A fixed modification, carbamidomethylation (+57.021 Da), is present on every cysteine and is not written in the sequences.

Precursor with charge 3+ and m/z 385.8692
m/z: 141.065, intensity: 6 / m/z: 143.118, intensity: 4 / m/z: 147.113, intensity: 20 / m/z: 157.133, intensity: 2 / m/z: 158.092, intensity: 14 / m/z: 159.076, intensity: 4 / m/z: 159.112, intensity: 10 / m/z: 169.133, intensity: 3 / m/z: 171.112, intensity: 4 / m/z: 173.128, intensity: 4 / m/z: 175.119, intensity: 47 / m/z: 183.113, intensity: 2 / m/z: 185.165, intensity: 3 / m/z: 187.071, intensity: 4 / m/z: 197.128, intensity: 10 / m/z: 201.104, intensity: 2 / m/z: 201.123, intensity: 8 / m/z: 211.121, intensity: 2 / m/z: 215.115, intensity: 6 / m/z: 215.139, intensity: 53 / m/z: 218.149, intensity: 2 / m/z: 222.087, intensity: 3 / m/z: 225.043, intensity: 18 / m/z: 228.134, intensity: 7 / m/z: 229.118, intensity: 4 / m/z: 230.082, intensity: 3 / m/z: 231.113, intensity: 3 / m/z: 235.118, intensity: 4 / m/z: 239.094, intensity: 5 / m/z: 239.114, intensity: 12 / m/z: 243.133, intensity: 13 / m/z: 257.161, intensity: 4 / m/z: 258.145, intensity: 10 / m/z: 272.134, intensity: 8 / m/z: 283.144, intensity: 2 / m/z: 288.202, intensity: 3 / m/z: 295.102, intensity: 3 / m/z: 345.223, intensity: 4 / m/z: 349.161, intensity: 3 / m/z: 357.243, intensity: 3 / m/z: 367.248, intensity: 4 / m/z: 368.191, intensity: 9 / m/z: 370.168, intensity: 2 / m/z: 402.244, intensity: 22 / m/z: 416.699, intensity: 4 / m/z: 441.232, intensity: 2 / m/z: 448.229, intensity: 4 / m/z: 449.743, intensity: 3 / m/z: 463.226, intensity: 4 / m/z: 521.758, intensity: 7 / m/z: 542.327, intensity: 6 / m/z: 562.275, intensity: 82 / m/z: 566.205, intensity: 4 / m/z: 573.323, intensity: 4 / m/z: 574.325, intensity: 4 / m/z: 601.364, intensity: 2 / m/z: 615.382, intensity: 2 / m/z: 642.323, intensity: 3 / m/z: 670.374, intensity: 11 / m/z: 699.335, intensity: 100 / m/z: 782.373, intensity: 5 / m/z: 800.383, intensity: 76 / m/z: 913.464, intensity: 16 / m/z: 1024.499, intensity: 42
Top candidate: IEITHCGAVR [almost certain, 99%]
Chemical formula: C48H82N16O15S; Monoisotopic mass: 1154.5866 Da; Precursor error: -0.7 ppm; Explained intensity: 70%; Order not fixed by the main ion series: A8-V9
Interpreted peaks: 175.119 [y1], 345.223 [y3], 402.244 [y4], 562.275 [y5], 699.335 [y6], 800.383 [y7], 913.464 [y8], 521.758 [y9^2], 243.133 [b2], 158.092 [y1-NH3], 257.161 [y2-NH3], 782.373 [y7-H2O], 448.229 [y8-H2O^2], 1024.499 [y9-H2O], 215.139 [a2], 143.118 [internal-AV-CO], 171.112 [internal-AV], 228.134 [internal-GAV], 239.114 [internal-TH]

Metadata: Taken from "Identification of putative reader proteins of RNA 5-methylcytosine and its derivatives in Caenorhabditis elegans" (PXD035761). Organism of origin: Caenorhabditis elegans. Sample conditions: material: whole worm lysate, RNA bait pulldown; time: gravid adult; medium: NGM plates with E. coli HB101. Protein cleavage by trypsin. Analysis was carried out on Q Exactive. Fragment m/z values are singly charged equivalents where a charge could be assigned, and as recorded otherwise.